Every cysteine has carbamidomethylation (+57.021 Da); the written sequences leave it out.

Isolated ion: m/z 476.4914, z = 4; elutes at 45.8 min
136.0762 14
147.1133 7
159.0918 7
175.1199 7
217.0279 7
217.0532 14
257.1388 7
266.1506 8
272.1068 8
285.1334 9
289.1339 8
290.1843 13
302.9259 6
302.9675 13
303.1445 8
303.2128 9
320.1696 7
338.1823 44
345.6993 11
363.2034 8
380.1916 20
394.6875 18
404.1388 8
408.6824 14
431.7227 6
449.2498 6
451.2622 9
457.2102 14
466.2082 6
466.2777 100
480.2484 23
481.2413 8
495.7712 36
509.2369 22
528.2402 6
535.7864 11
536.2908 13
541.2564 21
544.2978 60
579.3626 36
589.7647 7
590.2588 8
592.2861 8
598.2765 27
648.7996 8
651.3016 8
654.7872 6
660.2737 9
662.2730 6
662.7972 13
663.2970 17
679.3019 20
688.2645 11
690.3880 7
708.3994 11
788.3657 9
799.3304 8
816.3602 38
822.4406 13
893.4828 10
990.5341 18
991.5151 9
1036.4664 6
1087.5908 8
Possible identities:
* KCGWFHPPANEIYRK (firm)
Modified residues: only the fixed ones
Molecular formula: C88H127N25O21S
Explained intensity: 74%
Bond coverage: 12 of 14
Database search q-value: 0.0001
Measured neutral mass: 1901.936 Da
Residues whose order the peaks leave open: G3-F5
Peak assignments:
136.0762 14 imm Y
147.1133 7 y1+
159.0918 7 imm W
175.1199 7 n/a
217.0279 7 n/a
217.0532 14 n/a
257.1388 7 internal-FH-CO
266.1506 8 internal-PPA
272.1068 8 b2-NH3+
285.1334 9 internal-FH
289.1339 8 b2+
290.1843 13 y4++
302.9259 6 n/a
302.9675 13 n/a
303.1445 8 n/a
303.2128 9 y2+
320.1696 7 internal-YR
338.1823 44 n/a
345.6993 11 y5-H2O++
363.2034 8 y9+++
380.1916 20 internal-PPAN
394.6875 18 n/a
404.1388 8 internal-CGW
408.6824 14 b6++
431.7227 6 n/a
449.2498 6 y3-NH3+
451.2622 9 n/a
457.2102 14 b7++
466.2082 6 n/a
466.2777 100 y3+
480.2484 23 n/a
481.2413 8 n/a
495.7712 36 y8++
509.2369 22 internal-PPANE
528.2402 6 n/a
535.7864 11 y9-NH3++
536.2908 13 y9-NH3++ M+1
541.2564 21 b9++
544.2978 60 y9++
579.3626 36 y4+
589.7647 7 b10-NH3++
590.2588 8 n/a
592.2861 8 y14+++
598.2765 27 b10++
648.7996 8 n/a
651.3016 8 n/a
654.7872 6 n/a
660.2737 9 n/a
662.2730 6 b5-NH3+
662.7972 13 b11++
663.2970 17 b11++ M+1
679.3019 20 b5+
688.2645 11 n/a
690.3880 7 y5-H2O+
708.3994 11 y5+
788.3657 9 a6+
799.3304 8 b6-NH3+
816.3602 38 b6+
822.4406 13 y6+
893.4828 10 y7+
990.5341 18 y8+
991.5151 9 n/a
1036.4664 6 n/a
1087.5908 8 y9+

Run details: The sample comes from Homo sapiens. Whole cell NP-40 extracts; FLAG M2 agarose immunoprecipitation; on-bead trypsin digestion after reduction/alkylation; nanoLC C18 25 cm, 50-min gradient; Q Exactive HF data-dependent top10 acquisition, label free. Sample details: strain: HEK293; material: cells; extract: FLAG immunoprecipitation. The peptides result from digestion with trypsin. The instrument in this experiment was Q Exactive HF; ions were fragmented by HCD.